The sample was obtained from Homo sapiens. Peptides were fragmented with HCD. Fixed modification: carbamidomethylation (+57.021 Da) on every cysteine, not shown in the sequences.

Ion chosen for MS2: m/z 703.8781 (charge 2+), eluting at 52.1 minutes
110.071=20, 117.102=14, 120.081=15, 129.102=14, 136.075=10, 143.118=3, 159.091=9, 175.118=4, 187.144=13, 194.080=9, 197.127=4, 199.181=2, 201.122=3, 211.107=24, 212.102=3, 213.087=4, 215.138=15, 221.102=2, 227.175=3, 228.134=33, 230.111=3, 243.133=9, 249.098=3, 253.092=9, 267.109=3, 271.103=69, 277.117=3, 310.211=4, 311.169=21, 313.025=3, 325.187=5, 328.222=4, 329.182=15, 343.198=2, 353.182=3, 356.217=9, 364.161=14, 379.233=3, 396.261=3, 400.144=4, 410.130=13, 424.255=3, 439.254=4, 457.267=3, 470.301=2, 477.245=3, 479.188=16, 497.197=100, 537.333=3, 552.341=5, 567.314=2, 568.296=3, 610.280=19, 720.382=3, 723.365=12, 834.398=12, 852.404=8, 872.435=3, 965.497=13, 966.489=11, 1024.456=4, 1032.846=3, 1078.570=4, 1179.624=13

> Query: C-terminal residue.
Residue: aspartate (D).

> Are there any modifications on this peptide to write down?
No, there is none to report.

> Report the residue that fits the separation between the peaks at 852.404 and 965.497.
The difference is 113.093, which corresponds to leucine or isoleucine (L/I), residue mass 113.084.

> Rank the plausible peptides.
VQTLLELLPEHD (prob. 99%)

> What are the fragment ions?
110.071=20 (immonium H), 117.102=14 (none), 120.081=15 (none), 129.102=14 (none), 136.075=10 (none), 143.118=3 (none), 159.091=9 (none), 175.118=4 (none), 187.144=13 (int(TL-CO)), 194.080=9 (none), 197.127=4 (int(TL-H2O)), 199.181=2 (int(LL-CO)), 201.122=3 (none), 211.107=24 (b2-NH3), 212.102=3 (int(QT-H2O)), 213.087=4 (none), 215.138=15 (int(TL)), 221.102=2 (none), 227.175=3 (int(LL)), 228.134=33 (b2), 230.111=3 (int(QT)), 243.133=9 (int(LE)), 249.098=3 (int(EH-H2O)), 253.092=9 (y2-H2O), 267.109=3 (int(EH)), 271.103=69 (y2), 277.117=3 (none), 310.211=4 (int(TLL-H2O)), 311.169=21 (b3-H2O), 313.025=3 (none), 325.187=5 (int(QTL-H2O)), 328.222=4 (int(TLL)), 329.182=15 (b3), 343.198=2 (int(QTL)), 353.182=3 (y6-H2O++), 356.217=9 (int(LLE)), 364.161=14 (int(PEH)), 379.233=3 (none), 396.261=3 (none), 400.144=4 (y3), 410.130=13 (none), 424.255=3 (b4-H2O), 439.254=4 (none), 457.267=3 (int(TLLE)), 470.301=2 (none), 477.245=3 (int(LPEH)), 479.188=16 (y4-H2O), 497.197=100 (y4), 537.333=3 (b5-H2O), 552.341=5 (none), 567.314=2 (none), 568.296=3 (none), 610.280=19 (y5), 720.382=3 (none), 723.365=12 (y6), 834.398=12 (y7-H2O), 852.404=8 (y7), 872.435=3 (none), 965.497=13 (y8), 966.489=11 (none), 1024.456=4 (none), 1032.846=3 (none), 1078.570=4 (y9), 1179.624=13 (y10)

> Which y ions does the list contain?
y2, y3, y4, y5, y6, y7, y8, y9 and y10.

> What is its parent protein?
Lactosylceramide alpha-2,3-sialyltransferase (ST3GAL5, Q9UNP4), residues 171 to 182.